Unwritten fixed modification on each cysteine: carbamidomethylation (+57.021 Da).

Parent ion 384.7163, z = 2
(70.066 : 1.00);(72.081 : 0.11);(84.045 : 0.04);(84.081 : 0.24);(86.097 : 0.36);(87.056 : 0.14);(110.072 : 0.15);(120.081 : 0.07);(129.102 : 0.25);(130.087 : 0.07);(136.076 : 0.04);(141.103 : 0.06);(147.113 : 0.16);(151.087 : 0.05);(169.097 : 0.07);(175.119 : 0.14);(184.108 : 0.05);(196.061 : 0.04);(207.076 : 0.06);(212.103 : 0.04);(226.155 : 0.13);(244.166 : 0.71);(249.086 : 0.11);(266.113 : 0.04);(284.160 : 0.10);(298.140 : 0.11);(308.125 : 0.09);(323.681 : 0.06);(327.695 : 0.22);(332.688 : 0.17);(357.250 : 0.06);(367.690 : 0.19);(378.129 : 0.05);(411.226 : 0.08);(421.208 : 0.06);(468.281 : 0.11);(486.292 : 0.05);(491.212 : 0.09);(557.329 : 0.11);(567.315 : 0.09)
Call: NPAELPK
P(correct): 99%
PTMs: none
Monoisotopic mass: 767.4178 Da
Intensity explained: 71%
From protein: Tr-type G domain-containing protein (DPMN_107685, A0A9D4K7C8)
Position in protein: 507-513
Labelled peaks: 70.066 -> immonium P, 244.166 -> y2, 86.097 -> immonium L/I, 129.102 -> y1-H2O, 84.081 -> immonium K-NH3, 327.695 -> y6++, 147.113 -> y1, 87.056 -> a1, 226.155 -> y2-H2O, 298.140 -> internal PAE, 557.329 -> y5, 468.281 -> y4-H2O, 411.226 -> internal PAEL, 169.097 -> internal PA, 130.087 -> y1-NH3, 357.250 -> y3, 141.103 -> internal PA-CO, 184.108 -> a2, 486.292 -> y4, 84.045 -> immonium E-H2O, 212.103 -> b2, 266.113 -> b3-NH3

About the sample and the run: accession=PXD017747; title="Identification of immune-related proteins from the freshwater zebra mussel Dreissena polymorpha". Sample origin: Dreissena polymorpha. Proteins were digested with trypsin. Instrument: Q Exactive HF.